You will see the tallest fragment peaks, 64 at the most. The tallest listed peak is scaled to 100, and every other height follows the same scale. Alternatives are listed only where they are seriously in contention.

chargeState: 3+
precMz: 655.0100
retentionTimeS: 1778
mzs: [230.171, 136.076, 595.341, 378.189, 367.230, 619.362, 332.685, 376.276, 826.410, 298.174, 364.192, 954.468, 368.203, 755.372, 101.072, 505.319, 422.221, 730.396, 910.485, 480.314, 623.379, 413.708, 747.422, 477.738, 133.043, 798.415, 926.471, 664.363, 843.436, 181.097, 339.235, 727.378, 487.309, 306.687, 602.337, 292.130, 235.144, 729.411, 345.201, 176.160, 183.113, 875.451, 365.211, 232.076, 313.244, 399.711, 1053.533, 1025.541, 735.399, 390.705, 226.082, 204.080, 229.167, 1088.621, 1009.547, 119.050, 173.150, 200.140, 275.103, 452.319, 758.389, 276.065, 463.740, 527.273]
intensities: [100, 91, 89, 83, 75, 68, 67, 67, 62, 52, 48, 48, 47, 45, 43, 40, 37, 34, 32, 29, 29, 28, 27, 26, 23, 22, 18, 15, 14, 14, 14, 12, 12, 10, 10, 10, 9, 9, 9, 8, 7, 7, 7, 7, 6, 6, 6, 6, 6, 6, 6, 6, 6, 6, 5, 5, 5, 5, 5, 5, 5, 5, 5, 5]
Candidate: [TMT6plex]-HIDC[Carbamidomethyl]AQVYQNEK[TMT6plex]
Confidence: very strong, 99%
PTMs: a TMT 6/10/11-plex tag on the N-terminus, carbamidomethylation on C4 and a TMT 6/10/11-plex tag on K12
Calculated monoisotopic mass: 1962.0035 Da
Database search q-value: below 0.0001
Species: Mus musculus
Neutral mass: 1962.008 Da
Order not shown by the fragments: none
Marked peaks: 376.28: y1 +K[TMT6plex] | 505.32: y2 +E | 619.36: y3 +N | 747.42: y4 +Q | 910.49: y5 +Y | 1009.55: y6 +V | 367.23: b1 +[TMT6plex]-H | 480.31: b2 +I | 595.34: b3 +D | 298.17: b3(2+) | 755.37: b4 +C[Carbamidomethyl] | 378.19: b4(2+) | 826.41: b5 +A | 413.71: b5(2+) | 954.47: b6 +Q | 477.74: b6(2+) | 1053.53: b7 +V | 527.27: b7(2+) | 487.31: y2-H2O | 602.34: y3-NH3 | 729.41: y4-H2O | 730.40: y4-NH3 | 365.21: y4-H2O(2+) | 339.24: a1 | 452.32: a2 | 727.38: a4 | 798.42: a5 | 926.47: a6 | 1025.54: a7 | 204.08: internal-C[Carbamidomethyl]A-CO | 232.08: internal-C[Carbamidomethyl]A | 276.07: internal-DC[Carbamidomethyl] | 292.13: internal-YQ | 101.07: imm. Q | 133.04: imm. C(cam) | 136.08: imm. Y | 230.17: tag ion

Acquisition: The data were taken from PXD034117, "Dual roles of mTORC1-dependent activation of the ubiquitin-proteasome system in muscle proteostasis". Source species: Mus musculus. The sample: material: skeletal muscle. The peptides result from digestion with trypsin. Recorded on Q Exactive HF.